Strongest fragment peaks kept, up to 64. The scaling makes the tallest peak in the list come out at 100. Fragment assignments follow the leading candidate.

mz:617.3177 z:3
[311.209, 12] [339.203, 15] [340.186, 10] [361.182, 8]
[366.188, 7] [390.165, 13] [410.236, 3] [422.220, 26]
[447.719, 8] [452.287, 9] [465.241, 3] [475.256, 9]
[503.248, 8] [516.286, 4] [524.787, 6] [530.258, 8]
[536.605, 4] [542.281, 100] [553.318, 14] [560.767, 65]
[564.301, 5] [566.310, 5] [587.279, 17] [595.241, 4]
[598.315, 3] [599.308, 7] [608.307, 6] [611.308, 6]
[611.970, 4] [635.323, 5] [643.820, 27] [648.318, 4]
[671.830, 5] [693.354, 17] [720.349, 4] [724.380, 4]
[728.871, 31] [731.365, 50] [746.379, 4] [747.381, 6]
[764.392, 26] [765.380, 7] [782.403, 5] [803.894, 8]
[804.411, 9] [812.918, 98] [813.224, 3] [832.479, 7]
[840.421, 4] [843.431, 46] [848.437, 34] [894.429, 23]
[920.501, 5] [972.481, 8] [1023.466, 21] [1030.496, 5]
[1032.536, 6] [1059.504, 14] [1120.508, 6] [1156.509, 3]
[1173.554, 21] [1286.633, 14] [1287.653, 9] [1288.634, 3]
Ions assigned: y15+++ at 542.281, y15++ at 812.918, y7 at 843.431, y16++ at 848.437, y13++ at 728.871, y11++ at 643.820, y7++ at 422.220, y14++ at 764.392, y10 at 1173.554, y12++ at 693.354, y10++ at 587.279, internal-PAAV at 339.203, y9 at 1059.504, y11 at 1286.633, y15-NH3++ at 804.411, internal-PAAVL at 452.287, y8 at 972.481, y9++ at 530.258, y3 at 361.182, b16-NH3++ at 765.380, y6 at 746.379, b6 at 465.241, y17+++ at 598.315
Likeliest peptide: GPAPAAVLNSEPEQKGER (confidence 0.99)
Elemental formula: C78H128N24O28
Matched intensity: 58%
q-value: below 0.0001
Protein's organism: Myxococcus xanthus
Precursor neutral mass: 1848.931 Da

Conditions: The sample was taken from Myxococcus xanthus DK 1622. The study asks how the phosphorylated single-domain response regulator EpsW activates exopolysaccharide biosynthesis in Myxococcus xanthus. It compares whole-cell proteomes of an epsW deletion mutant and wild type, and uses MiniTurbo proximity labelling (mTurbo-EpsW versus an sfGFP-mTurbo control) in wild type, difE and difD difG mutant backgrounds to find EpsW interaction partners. Recorded for this sample: strain: DK1622 background; material: cells. The digest was prepared with trypsin. Measured on Orbitrap Exploris 480 (HCD).